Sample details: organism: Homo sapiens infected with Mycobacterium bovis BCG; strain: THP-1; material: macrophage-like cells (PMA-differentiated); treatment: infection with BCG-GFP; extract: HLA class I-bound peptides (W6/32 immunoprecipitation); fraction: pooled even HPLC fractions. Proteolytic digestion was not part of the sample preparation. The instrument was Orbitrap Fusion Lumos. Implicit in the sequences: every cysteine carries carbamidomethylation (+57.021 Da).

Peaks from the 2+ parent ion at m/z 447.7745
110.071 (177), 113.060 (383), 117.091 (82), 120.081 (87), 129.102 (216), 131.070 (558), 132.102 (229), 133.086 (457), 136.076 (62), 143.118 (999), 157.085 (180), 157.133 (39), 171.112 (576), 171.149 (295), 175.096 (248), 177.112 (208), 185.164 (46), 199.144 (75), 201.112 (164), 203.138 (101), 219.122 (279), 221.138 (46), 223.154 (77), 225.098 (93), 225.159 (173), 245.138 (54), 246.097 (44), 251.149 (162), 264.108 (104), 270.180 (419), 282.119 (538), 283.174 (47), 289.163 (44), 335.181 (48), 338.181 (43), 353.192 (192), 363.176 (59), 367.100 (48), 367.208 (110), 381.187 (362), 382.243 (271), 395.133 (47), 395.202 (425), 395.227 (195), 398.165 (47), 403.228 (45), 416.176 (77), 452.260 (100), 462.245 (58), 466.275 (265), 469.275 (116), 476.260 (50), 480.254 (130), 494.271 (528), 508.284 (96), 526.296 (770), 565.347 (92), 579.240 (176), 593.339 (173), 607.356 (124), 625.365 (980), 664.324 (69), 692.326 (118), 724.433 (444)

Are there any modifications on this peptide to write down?
The answer is no.

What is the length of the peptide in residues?
Its length is 9 residues.

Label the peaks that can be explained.
m/z 132.102: y1 +L
m/z 382.243: y3 +HL
m/z 469.275: y4 +S
m/z 526.296: y5 +G
m/z 625.365: y6 +V
m/z 724.433: y7 +V
m/z 171.112: b2 +GL
m/z 270.180: b3 +V
m/z 508.284: y5-H2O
m/z 607.356: y6-H2O
m/z 143.118: a2
m/z 264.108: internal-GSH-H2O
m/z 282.119: internal-GSH
m/z 338.181: internal-SHL
m/z 381.187: internal-VGSH
m/z 395.202: internal-GSHL
m/z 110.071: H immonium

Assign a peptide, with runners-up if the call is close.
GLVVGSHLL - very high, 99%